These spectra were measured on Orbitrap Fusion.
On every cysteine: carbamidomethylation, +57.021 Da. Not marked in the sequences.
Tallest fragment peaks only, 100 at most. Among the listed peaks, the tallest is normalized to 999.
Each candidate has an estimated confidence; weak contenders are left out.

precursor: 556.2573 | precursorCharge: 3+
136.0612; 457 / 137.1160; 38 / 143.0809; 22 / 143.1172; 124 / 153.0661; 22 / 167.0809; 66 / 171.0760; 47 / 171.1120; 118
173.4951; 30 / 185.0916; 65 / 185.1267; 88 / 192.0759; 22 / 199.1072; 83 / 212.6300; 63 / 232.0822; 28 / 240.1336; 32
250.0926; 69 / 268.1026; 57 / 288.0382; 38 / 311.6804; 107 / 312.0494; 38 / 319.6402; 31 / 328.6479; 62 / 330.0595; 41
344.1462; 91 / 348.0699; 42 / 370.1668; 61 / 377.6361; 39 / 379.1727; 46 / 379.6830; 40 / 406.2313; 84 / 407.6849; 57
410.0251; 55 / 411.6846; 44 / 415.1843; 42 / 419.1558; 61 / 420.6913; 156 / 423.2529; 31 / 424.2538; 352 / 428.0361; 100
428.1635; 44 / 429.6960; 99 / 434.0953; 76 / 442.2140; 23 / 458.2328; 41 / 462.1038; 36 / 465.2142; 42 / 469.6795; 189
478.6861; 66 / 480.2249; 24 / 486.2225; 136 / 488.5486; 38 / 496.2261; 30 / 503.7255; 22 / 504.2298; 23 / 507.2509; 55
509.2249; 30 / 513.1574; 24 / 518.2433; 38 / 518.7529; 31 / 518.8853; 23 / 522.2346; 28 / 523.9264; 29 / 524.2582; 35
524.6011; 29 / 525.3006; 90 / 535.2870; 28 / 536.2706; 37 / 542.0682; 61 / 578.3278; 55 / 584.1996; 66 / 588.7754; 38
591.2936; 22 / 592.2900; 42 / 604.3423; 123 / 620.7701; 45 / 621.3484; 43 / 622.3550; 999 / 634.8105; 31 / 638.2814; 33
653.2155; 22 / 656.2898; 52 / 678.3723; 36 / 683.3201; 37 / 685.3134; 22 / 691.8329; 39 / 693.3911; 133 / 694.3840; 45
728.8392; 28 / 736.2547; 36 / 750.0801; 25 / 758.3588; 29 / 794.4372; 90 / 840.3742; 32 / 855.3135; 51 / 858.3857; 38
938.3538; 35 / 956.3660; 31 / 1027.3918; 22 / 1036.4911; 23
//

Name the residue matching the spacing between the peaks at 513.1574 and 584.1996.
The interval measures 71.0422 and matches alanine (A), residue mass 71.0371.

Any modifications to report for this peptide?
Yes, namely phosphorylation on S1 and a heavy SILAC label on R16.

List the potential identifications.
S(+79.97)HHAASTTTAPTPAAR(+10.01), very high

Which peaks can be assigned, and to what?
622.3550: y6+; 424.2538: y4+; 486.2225: b5-H3PO4+; 693.3911: y7+; 604.3423: y6-H2O+; 311.6804: y6++; 344.1462: b3-H3PO4+; 794.4372: y8+; 525.3006: y5+; 185.1267: y1+; 584.1996: b5+; 478.6861: b9-H2O++; 212.6300: y4++; 855.3135: b8-H2O+; 694.3840: y7+ iso1; 428.1635: b8-H2O++; 415.1843: b4-H3PO4+; 377.6361: b7-H2O++; 240.1336: int(PAA); 956.3660: b9-H2O+; 513.1574: b4+; 1027.3918: b10-H2O+; 653.2155: b6-H2O+

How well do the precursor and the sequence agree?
+0.1 ppm, based on a calculated m/z of 556.2573.

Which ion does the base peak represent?
Assignment for m/z 622.3550: y6+, i.e. the last 6 residues (PTPAAR), charge 1+.

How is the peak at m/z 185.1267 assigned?
Ion: y1+. m/z: 185.1267. Corresponds to the last residue (R), charge 1+.

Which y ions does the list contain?
y1, y4, y5, y6, y7 and y8.